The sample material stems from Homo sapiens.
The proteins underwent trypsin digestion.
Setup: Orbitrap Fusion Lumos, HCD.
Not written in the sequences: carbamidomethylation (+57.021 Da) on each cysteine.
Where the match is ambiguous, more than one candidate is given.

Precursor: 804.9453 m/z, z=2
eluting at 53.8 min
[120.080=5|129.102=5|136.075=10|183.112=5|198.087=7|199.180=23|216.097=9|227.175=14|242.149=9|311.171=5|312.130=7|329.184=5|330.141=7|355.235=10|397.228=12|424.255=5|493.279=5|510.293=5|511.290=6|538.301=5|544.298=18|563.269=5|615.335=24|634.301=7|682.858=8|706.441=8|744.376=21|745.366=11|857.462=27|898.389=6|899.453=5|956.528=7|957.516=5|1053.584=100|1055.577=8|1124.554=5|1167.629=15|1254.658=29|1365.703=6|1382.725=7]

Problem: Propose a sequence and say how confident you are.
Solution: LLQSNPVLEAFGNAK(+8.01)
P(correct): 99%

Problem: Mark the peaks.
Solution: y10 1053.584, y12 1254.658, y8 857.462, y6 615.335, a2 199.180, y7 744.376, y5 544.298, y11 1167.629, b2 227.175, y4 397.228, b3 355.235, int. LQ 242.149, int. QS 216.097, y13-H2O 2+ 682.858, y9 956.528, int. QS-H2O 198.087, int. QSN 330.141, y13 1382.725, int. QSN-H2O 312.130, int. NPV 311.171, immonium F 120.080, b4-H2O 424.255, int. PVLEA 510.293, int. LQS 329.184, b5-H2O 538.301

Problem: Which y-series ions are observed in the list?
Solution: y4, y5, y6, y7, y8, y9, y10, y11, y12 and y13.

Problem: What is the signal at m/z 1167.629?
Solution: The signal at m/z 1167.629 corresponds to y11, namely the last 11 residues (NPVLEAFGNAK), charge 1+.

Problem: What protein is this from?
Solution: Unconventional myosin-Ia (MYO1A, Q9UBC5), residues 135 to 149; the same sequence is also encoded elsewhere (other genes: 2).